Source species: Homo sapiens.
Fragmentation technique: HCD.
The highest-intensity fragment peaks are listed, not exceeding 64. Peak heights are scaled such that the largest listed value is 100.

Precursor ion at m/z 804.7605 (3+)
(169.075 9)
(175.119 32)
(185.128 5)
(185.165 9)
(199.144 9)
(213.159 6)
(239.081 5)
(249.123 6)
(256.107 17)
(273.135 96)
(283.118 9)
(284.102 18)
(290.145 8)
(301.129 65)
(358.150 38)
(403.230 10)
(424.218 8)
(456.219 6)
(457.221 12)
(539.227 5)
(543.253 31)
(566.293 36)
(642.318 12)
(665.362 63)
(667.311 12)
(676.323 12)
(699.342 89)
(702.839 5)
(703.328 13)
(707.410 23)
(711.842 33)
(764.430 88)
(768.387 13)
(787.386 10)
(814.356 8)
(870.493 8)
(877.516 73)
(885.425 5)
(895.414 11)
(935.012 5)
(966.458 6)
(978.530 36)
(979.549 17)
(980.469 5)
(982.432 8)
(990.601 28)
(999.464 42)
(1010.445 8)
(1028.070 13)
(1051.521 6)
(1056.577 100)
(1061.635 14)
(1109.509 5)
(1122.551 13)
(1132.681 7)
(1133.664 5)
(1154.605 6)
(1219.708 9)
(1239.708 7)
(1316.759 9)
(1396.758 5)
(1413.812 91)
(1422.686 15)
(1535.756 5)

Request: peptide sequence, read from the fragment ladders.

Neutral precursor mass: 2411.260 Da, from m/z 804.7605 at charge 3+.

y ladder, starting at 19.018 for water plus a proton, read from the C-terminus:
y1 175.119: +156.101 = R
y2 290.145: +115.026 = D
y3 403.230: +113.085 = L/I
y4 566.293: +163.063 = Y
y5 665.362: +99.069 = V
y6 764.430: +99.068 = V
y7 877.516: +113.086 = L/I
y8 990.601: +113.085 = L/I
y9 1061.635: +71.034 = A
y10 1132.681: +71.046 = A
y11 1219.708: +87.027 = S
y12 1316.759: +97.051 = P
y13 1413.812: +97.053 = P
Interval from the last y ion to the full peptide (MH+): 998.45 = a gap (residues unknown)

b ions read from the N-terminal end; the starting point is a proton (1.007):
b2 301.129: +300.122 = perhaps H + Y, or N + W (order unknown)
b3 358.150: +57.021 = G
b4 457.221: +99.071 = V
b? 787.386: +330.165 = a gap (residues unknown)
b? 999.464: +212.078 = perhaps D + P (order unknown)
b? 1422.686: +423.222 = a gap (residues unknown)
b? 1535.756: +113.070 = L/I

These singly charged ions give only part of the sequence: [300.122 Da]GV[330.165 Da][212.078 Da]PPSAALLVVYLDR. Mass does not tell L from I, so L stands for either.

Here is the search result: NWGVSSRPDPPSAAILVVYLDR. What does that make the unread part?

- NW: calculated 300.122, observed 300.122
- SSR: calculated 330.165, observed 330.165
- PD: calculated 212.080, observed 212.078
Its calculated mass is 2411.260 Da, and the precursor gives 2411.260.

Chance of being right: 99%
Peak assignments: 175.119 = y1, 185.128 = internal AI, 185.165 = internal LV-CO, 199.144 = internal VV, 213.159 = internal LV, 273.135 = a2, 283.118 = b2-H2O, 284.102 = b2-NH3, 290.145 = y2, 301.129 = b2, 358.150 = b3, 403.230 = y3, 424.218 = internal PPSAA, 456.219 = internal SRPD, 457.221 = b4, 566.293 = y4, 665.362 = y5, 667.311 = b13-H2O^2+, 676.323 = b13^2+, 702.839 = b14-H2O^2+, 703.328 = b14-NH3^2+, 707.410 = y13^2+, 711.842 = b14^2+, 764.430 = y6, 768.387 = b15^2+, 787.386 = b7, 877.516 = y7, 935.012 = y17^2+, 978.530 = y18^2+, 982.432 = b9-NH3, 990.601 = y8, 999.464 = b9, 1028.070 = y19^2+, 1056.577 = y20^2+, 1061.635 = y9, 1132.681 = y10, 1219.708 = y11, 1316.759 = y12, 1413.812 = y13, 1422.686 = b14, 1535.756 = b15